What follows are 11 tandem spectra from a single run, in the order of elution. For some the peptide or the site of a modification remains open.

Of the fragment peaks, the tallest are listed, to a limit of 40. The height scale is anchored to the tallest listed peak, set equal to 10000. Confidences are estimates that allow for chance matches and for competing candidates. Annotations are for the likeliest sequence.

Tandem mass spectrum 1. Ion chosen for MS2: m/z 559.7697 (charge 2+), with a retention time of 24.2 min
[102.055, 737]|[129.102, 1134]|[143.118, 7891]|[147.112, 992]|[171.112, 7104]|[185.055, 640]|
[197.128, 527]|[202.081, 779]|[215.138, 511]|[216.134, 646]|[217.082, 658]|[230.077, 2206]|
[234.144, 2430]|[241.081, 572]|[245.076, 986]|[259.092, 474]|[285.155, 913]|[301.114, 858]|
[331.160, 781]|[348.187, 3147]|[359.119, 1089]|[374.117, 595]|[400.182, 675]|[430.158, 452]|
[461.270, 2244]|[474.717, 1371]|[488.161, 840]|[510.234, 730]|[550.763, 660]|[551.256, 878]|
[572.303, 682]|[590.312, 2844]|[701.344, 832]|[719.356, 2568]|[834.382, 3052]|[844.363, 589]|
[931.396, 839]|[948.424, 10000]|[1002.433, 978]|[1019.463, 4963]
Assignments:
| m/z | ion |
|---|---|
| 147.112 | y1 +K |
| 234.144 | y2 +S |
| 348.187 | y3 +N |
| 461.270 | y4 +L |
| 590.312 | y5 +E |
| 719.356 | y6 +E |
| 834.382 | y7 +D |
| 948.424 | y8 +N |
| 474.717 | y8 2+ |
| 1019.463 | y9 +A |
| 510.234 | y9 2+ |
| 171.112 | b2 +VA |
| 285.155 | b3 +N |
| 400.182 | b4 +D |
| 129.102 | y1-H2O |
| 216.134 | y2-H2O |
| 331.160 | y3-NH3 |
| 572.303 | y5-H2O |
| 701.344 | y6-H2O |
| 931.396 | y8-NH3 |
| 1002.433 | y9-NH3 |
| 143.118 | a2 |
| 550.763 | precursor-H2O 2+ |
| 551.256 | precursor-NH3 2+ |
| 202.081 | int. NS |
| 217.082 | int. DE-CO |
| 230.077 | int. ND |
| 241.081 | int. EE-H2O |
| 245.076 | int. DE |
| 259.092 | int. EE |
| 301.114 | int. AND |
| 359.119 | int. NDE |
| 374.117 | int. DEE |
| 430.158 | int. ANDE |
| 488.161 | int. NDEE |
| 102.055 | immonium E |
Possible sequences: {"VANDEELNSK": "very strong"}
Mods: none | Explained intensity: 97% | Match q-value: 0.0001 | Order taken from the database: none

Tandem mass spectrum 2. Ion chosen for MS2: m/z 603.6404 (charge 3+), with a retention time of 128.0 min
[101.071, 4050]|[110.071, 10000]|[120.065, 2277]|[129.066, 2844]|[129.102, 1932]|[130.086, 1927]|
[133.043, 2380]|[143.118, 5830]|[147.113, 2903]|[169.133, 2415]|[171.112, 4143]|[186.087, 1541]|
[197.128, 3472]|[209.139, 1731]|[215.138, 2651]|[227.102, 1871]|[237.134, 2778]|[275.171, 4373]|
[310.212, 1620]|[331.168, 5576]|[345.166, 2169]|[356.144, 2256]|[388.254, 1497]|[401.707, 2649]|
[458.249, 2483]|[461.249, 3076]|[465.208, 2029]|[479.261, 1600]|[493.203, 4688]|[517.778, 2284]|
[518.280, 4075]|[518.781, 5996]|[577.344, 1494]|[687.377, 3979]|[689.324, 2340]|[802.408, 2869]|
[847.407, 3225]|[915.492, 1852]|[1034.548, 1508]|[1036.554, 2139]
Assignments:
| m/z | ion |
|---|---|
| 147.113 | y1 +K |
| 275.171 | y3 +GA |
| 388.254 | y4 +I |
| 687.377 | y7 +GNQ |
| 847.407 | y8 +C(+57.02) |
| 479.261 | b4 |
| 129.102 | y1-H2O |
| 130.086 | y1-NH3 |
| 461.249 | b4-H2O |
| 215.138 | a2 |
| 101.071 | immonium Q |
| 110.071 | immonium H |
| 133.043 | immonium C(cam) |
Possible sequences: {"EIVHVQAGQC(+57.02)GNQIGAK": "strong"}
Mods: carbamidomethylation on C10 | Explained intensity: 36% | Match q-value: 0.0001 | Order taken from the database: E1-H4, V5-Q9, G11-Q13, G15-A16

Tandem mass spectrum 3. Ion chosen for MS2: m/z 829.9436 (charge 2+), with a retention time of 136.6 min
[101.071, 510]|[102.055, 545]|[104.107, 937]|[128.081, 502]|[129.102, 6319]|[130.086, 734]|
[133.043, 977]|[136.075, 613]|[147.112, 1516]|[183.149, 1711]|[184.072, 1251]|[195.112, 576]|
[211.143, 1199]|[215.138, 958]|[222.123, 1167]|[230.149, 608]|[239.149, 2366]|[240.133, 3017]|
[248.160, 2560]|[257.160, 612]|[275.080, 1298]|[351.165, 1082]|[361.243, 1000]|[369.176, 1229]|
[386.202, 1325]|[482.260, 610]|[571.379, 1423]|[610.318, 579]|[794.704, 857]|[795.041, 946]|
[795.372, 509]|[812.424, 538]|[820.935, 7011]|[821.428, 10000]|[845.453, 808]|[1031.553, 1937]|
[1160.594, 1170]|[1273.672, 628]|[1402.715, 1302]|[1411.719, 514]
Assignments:
| m/z | ion |
|---|---|
| 147.112 | y1 +K |
| 248.160 | y2 +T |
| 361.243 | y3 +I |
| 571.379 | y5 +PI |
| 845.453 | y7 +C(+57.02)N |
| 1031.553 | y9 +SV |
| 1160.594 | y10 +E |
| 1273.672 | y11 +L |
| 1402.715 | y12 +E |
| 257.160 | b2 +QK |
| 386.202 | b3 +E |
| 1411.719 | b12 |
| 129.102 | y1-H2O |
| 130.086 | y1-NH3 |
| 230.149 | y2-H2O |
| 239.149 | b2-H2O |
| 240.133 | b2-NH3 |
| 369.176 | b3-NH3 |
| 482.260 | b4-NH3 |
| 610.318 | b5-H2O |
| 101.071 | a1 |
| 820.935 | precursor-H2O 2+ |
| 821.428 | precursor-NH3 2+ |
| 183.149 | int. PI-CO |
| 211.143 | int. PI |
| 215.138 | int. IT |
| 275.080 | int. C(+57.02)N |
| 102.055 | immonium E |
| 133.043 | immonium C(cam) |
Possible sequences: {"QKELESVC(+57.02)NPIITK": "very strong"}
Mods: carbamidomethylation on C8 | Explained intensity: 86% | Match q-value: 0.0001 | Order taken from the database: Q1-K2, S6-V7, C8-N9, P10-I11

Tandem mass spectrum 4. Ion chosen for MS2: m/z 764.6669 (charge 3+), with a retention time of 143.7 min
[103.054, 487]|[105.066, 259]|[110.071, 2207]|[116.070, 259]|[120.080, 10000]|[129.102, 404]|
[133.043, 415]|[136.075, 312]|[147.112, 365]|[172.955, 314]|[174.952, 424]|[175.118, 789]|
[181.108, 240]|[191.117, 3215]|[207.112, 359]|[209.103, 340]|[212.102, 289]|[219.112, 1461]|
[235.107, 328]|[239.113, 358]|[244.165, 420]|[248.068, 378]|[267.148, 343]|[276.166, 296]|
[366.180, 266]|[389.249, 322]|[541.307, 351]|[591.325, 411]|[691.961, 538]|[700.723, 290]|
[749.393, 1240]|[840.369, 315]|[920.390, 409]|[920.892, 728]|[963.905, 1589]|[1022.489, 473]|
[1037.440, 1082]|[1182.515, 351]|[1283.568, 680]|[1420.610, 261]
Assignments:
| m/z | ion |
|---|---|
| 175.118 | y1 +R |
| 276.166 | y2 +T |
| 389.249 | y3 +I |
| 591.325 | y5 +AM |
| 749.393 | y7 +GT |
| 1022.489 | y10 +TGD |
| 1182.515 | y11 +C(+57.02) |
| 1283.568 | y12 +T |
| 840.369 | y16 2+ |
| 920.390 | y17 2+ +C(+57.02) |
| 963.905 | y18 2+ +S |
| 1037.440 | y19 2+ +F |
| 691.961 | y19 3+ |
| 219.112 | b2 +AF |
| 366.180 | b3 +F |
| 191.117 | a2 |
| 181.108 | int. AH-CO |
| 207.112 | int. FS-CO |
| 209.103 | int. AH |
| 235.107 | int. FS |
| 239.113 | int. HT |
| 248.068 | int. SC(+57.02) |
| 110.071 | immonium H |
| 120.080 | immonium F |
| 133.043 | immonium C(cam) |
| 920.892 | y17 2+ isotope |
Possible sequences: {"AFFSC(+57.02)TSAHTC(+57.02)TGDGTAMITR": "very strong"}
Mods: carbamidomethylation on C5 and carbamidomethylation on C11 | Explained intensity: 86% | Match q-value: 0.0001 | Order taken from the database: A1-F2, T6-H9, T12-D14, G15-T16, A17-M18

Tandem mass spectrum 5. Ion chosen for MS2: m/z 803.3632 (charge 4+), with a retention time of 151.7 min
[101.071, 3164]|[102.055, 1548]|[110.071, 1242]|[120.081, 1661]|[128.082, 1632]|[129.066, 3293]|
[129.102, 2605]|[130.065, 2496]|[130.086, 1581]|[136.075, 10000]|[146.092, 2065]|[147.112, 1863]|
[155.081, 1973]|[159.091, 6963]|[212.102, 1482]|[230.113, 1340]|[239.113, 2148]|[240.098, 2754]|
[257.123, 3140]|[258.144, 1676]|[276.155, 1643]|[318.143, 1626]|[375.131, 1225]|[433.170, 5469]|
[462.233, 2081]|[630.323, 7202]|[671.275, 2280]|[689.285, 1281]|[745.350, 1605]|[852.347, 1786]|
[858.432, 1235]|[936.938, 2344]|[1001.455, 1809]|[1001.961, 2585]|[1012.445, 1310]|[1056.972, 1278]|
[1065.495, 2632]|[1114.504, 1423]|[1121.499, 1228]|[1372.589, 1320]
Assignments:
| m/z | ion |
|---|---|
| 147.112 | y1 +K |
| 276.155 | y2 +E |
| 462.233 | y3 +W |
| 630.323 | y5 +PA |
| 745.350 | y6 +D |
| 858.432 | y7 +L |
| 936.938 | y15 2+ |
| 1001.455 | y16 2+ +E |
| 1065.495 | y17 2+ +Q |
| 257.123 | b2 +QQ |
| 689.285 | b6 |
| 852.347 | b7 +Y |
| 129.102 | y1-H2O |
| 130.086 | y1-NH3 |
| 258.144 | y2-H2O |
| 1056.972 | y17-NH3 2+ |
| 239.113 | b2-H2O |
| 240.098 | b2-NH3 |
| 671.275 | b6-H2O |
| 101.071 | a1 |
| 155.081 | int. PG |
| 212.102 | int. TQ-H2O |
| 230.113 | int. TQ |
| 318.143 | int. PGY |
| 433.170 | int. PGYD |
| 102.055 | immonium E |
| 136.075 | immonium Y |
| 159.091 | immonium W |
| 1001.961 | y16 2+ isotope |
Possible sequences: {"QQPGYDYTQQEEEWDREGLLDPAWEK": "strong"}
Mods: none | Explained intensity: 81% | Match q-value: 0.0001 | Organism: Brugia malayi | Order taken from the database: P3-D6, T8-Q9, E12-L19, P22-A23

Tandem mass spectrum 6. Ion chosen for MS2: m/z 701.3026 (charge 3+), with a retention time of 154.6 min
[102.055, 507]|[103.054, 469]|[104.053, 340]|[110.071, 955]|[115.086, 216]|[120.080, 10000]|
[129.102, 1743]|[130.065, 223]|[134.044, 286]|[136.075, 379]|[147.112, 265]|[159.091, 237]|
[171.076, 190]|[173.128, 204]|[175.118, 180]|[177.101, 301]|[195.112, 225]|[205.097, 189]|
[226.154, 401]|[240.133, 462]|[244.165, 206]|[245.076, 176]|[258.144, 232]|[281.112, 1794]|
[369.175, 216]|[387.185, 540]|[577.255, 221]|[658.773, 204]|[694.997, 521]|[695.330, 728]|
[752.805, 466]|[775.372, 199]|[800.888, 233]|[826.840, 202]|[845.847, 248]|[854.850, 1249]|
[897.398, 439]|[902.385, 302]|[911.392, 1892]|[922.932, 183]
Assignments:
| m/z | ion |
|---|---|
| 134.044 | y1 +D |
| 281.112 | y2 +F |
| 258.144 | b2 +KE |
| 387.185 | b3 +E |
| 658.773 | b11 2+ |
| 752.805 | b13 2+ +MG |
| 854.850 | b15 2+ +FG |
| 911.392 | b16 2+ +L |
| 240.133 | b2-H2O |
| 369.175 | b3-H2O |
| 845.847 | b15-H2O 2+ |
| 902.385 | b16-H2O 2+ |
| 177.101 | int. GF-CO |
| 205.097 | int. GF |
| 226.154 | int. PK |
| 245.076 | int. DE |
| 102.055 | immonium E |
| 104.053 | immonium M |
| 120.080 | immonium F |
Possible sequences: {"KEEPKEESDEDMGFGLFD": "strong"}
Mods: none | Explained intensity: 71% | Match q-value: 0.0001 | Order taken from the database: K1-E2, P4-D11, M12-G13, F14-G15

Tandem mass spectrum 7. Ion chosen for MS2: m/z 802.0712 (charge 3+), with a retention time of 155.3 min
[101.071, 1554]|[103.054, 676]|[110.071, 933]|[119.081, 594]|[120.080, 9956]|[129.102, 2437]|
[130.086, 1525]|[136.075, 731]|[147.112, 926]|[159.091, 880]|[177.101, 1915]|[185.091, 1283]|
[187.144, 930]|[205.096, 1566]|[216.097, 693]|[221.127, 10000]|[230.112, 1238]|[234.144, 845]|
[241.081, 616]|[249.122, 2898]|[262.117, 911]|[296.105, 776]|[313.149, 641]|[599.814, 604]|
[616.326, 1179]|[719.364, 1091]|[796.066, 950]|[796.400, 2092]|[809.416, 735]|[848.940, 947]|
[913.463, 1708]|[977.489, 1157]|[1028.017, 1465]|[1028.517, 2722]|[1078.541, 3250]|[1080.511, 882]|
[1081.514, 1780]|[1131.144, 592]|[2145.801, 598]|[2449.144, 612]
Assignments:
| m/z | ion |
|---|---|
| 147.112 | y1 +K |
| 234.144 | y2 +S |
| 809.416 | y6 |
| 848.940 | y15 2+ |
| 913.463 | y16 2+ +E |
| 977.489 | y17 2+ +Q |
| 1028.017 | y18 2+ +T |
| 1078.541 | y19 2+ +T |
| 719.364 | y19 3+ |
| 249.122 | b2 +TF |
| 129.102 | y1-H2O |
| 130.086 | y1-NH3 |
| 221.127 | a2 |
| 796.066 | precursor-H2O 3+ |
| 796.400 | precursor-NH3 3+ |
| 216.097 | int. TN |
| 230.112 | int. TQ |
| 101.071 | immonium Q |
| 120.080 | immonium F |
| 159.091 | immonium W |
| 1028.517 | y18 2+ isotope |
Possible sequences: {"TFTTQETITNATSAKEWFLSK": "strong"}
Mods: none | Explained intensity: 73% | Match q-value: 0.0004 | Organism: Brugia malayi | Order taken from the database: T1-F2, T7-K15, E16-L19

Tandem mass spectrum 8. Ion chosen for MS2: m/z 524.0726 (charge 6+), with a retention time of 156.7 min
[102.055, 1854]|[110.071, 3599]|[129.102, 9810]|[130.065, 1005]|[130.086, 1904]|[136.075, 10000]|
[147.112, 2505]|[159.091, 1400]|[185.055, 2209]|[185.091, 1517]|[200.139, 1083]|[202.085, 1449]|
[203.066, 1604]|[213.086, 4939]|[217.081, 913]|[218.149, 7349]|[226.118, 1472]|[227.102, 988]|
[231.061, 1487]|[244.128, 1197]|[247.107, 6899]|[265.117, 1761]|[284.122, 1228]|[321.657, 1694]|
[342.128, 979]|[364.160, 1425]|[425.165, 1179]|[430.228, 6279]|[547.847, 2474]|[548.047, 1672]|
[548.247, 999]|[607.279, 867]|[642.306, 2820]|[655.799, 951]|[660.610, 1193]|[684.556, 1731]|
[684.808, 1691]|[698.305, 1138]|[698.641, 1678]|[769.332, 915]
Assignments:
| m/z | ion |
|---|---|
| 147.112 | y1 +K |
| 218.149 | y2 +A |
| 430.228 | y4 +PD |
| 642.306 | y6 +PD |
| 321.657 | y6 2+ |
| 129.102 | y1-H2O |
| 130.086 | y1-NH3 |
| 200.139 | y2-H2O |
| 102.055 | a1 |
| 265.117 | a2 |
| 185.091 | int. PD-CO |
| 203.066 | int. DD-CO |
| 213.086 | int. PD |
| 227.102 | int. PE |
| 231.061 | int. DD |
| 244.128 | int. DK |
| 284.122 | int. PDA |
| 342.128 | int. PED |
| 364.160 | int. PEH |
| 425.165 | int. PDPD |
| 110.071 | immonium H |
| 136.075 | immonium Y |
| 159.091 | immonium W |
Possible sequences: {"EYIDDEDDKKPEDWDKPEHIPDPDAK": "weak"}

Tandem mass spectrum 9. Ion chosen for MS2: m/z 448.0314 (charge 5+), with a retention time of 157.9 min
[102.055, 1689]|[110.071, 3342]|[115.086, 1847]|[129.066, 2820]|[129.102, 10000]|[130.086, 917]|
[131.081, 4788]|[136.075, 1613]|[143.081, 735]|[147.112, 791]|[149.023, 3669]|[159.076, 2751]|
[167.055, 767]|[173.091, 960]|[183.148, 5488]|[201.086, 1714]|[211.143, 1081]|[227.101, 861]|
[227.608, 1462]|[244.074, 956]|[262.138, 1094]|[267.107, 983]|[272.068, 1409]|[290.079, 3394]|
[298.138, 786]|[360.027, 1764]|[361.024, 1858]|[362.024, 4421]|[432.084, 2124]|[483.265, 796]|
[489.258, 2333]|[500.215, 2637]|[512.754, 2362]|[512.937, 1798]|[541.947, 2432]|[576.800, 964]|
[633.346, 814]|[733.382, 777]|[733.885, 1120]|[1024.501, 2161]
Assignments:
| m/z | ion |
|---|---|
| 147.112 | y1 +K |
| 262.138 | y2 +D |
| 1024.501 | y9 |
| 512.754 | y9 2+ |
| 576.800 | y10 2+ +K |
| 633.346 | y11 2+ +I |
| 733.382 | y13 2+ +AE |
| 489.258 | y13 3+ |
| 512.937 | y14 3+ +A |
| 541.947 | y15 3+ +S |
| 290.079 | b2 +EC(+57.02) |
| 500.215 | b4 +PI |
| 129.102 | y1-H2O |
| 130.086 | y1-NH3 |
| 272.068 | b2-H2O |
| 102.055 | a1 |
| 298.138 | int. PEA |
| 110.071 | immonium H |
| 733.885 | y13 2+ isotope |
Possible sequences: {"EC(+57.02)PILSAAEIKPEAAHEKDK": "very strong"}
Mods: carbamidomethylation on C2 | Explained intensity: 48% | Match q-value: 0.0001 | Organism: Brugia malayi | Order taken from the database: E1-C2, P3-I4, A8-E9, P12-K18

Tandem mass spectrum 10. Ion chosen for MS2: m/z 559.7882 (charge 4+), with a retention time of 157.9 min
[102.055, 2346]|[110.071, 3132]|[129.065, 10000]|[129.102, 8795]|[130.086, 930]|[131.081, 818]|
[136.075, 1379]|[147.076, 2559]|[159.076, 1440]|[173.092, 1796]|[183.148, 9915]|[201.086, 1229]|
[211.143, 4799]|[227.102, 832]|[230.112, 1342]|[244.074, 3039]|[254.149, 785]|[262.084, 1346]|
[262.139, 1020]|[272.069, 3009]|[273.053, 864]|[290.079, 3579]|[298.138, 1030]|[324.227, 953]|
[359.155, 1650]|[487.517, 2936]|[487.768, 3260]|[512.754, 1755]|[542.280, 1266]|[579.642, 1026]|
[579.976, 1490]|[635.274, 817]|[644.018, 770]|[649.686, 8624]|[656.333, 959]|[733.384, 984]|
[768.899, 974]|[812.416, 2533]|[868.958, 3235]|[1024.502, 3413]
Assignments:
| m/z | ion |
|---|---|
| 262.139 | y2 +DK |
| 656.333 | y5 +HEK |
| 1024.502 | y9 |
| 512.754 | y9 2+ |
| 733.384 | y13 2+ |
| 768.899 | y14 2+ +A |
| 812.416 | y15 2+ +S |
| 868.958 | y16 2+ +L |
| 579.642 | y16 3+ |
| 649.686 | y18 3+ +PI |
| 487.517 | y18 4+ |
| 290.079 | b2 +EC(+57.02) |
| 129.102 | y1-H2O |
| 130.086 | y1-NH3 |
| 272.069 | b2-H2O |
| 102.055 | a1 |
| 262.084 | a2 |
| 230.112 | int. SAA |
| 298.138 | int. PEA |
| 324.227 | int. PIL |
| 359.155 | int. SAAE |
| 635.274 | int. PEAAHE |
| 110.071 | immonium H |
| 487.768 | y18 4+ isotope |
| 579.976 | y16 3+ isotope |
Possible sequences: {"EC(+57.02)PILSAAEIKPEAAHEKDK": "strong"}
Mods: carbamidomethylation on C2 | Explained intensity: 60% | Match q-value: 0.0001 | Organism: Brugia malayi | Order taken from the database: E1-C2, P3-I4, A8-K11, P12-A15, H16-K18, D19-K20

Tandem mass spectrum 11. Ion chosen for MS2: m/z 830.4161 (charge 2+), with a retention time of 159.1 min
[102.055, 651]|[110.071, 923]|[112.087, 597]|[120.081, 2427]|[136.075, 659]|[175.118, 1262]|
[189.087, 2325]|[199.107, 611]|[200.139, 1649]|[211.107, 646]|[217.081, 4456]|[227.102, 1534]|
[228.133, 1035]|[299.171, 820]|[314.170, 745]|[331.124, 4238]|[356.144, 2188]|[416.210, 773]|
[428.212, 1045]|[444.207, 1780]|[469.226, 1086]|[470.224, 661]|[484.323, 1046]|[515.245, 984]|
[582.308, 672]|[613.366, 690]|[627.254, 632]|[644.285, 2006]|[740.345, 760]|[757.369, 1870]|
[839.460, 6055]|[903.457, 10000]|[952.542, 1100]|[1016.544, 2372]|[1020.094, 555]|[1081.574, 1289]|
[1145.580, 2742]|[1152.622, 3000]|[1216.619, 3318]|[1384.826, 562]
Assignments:
| m/z | ion |
|---|---|
| 175.118 | y1 +R |
| 903.457 | y7 |
| 1016.544 | y8 +I |
| 1145.580 | y9 +E |
| 1216.619 | y10 +A |
| 217.081 | b2 +SE |
| 331.124 | b3 +N |
| 444.207 | b4 +L |
| 515.245 | b5 +A |
| 644.285 | b6 +E |
| 757.369 | b7 +I |
| 484.323 | y4-CH4SO |
| 613.366 | y5-CH4SO |
| 839.460 | y7-CH4SO |
| 952.542 | y8-CH4SO |
| 1152.622 | y10-CH4SO |
| 627.254 | b6-NH3 |
| 740.345 | b7-NH3 |
| 189.087 | a2 |
| 416.210 | a4 |
| 199.107 | int. PE-CO |
| 200.139 | int. NL-CO |
| 227.102 | int. PE |
| 228.133 | int. NL |
| 299.171 | int. NLA |
| 314.170 | int. LAE |
| 356.144 | int. PEE |
| 428.212 | int. ENLA |
| 469.226 | int. EIPE |
| 582.308 | int. PEEIL |
| 102.055 | immonium E |
| 112.087 | immonium R-NH3 |
Possible sequences: {"SENLAEIPEEILM(+15.99)R": "very strong"}
Mods: oxidation on M13 | Explained intensity: 89% | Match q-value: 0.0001 | Organism: Brugia malayi | Order taken from the database: S1-E2, P8-M13

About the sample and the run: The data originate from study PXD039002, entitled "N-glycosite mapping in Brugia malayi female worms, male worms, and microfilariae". The sample derives from Brugia malayi. Experimental condition: material: whole worms; time: adult male; treatment: PNGase F deglycosylation in 18O water; extract: total tryptic peptides (no enrichment). Peptides were generated by digestion with trypsin. The data come from Q Exactive.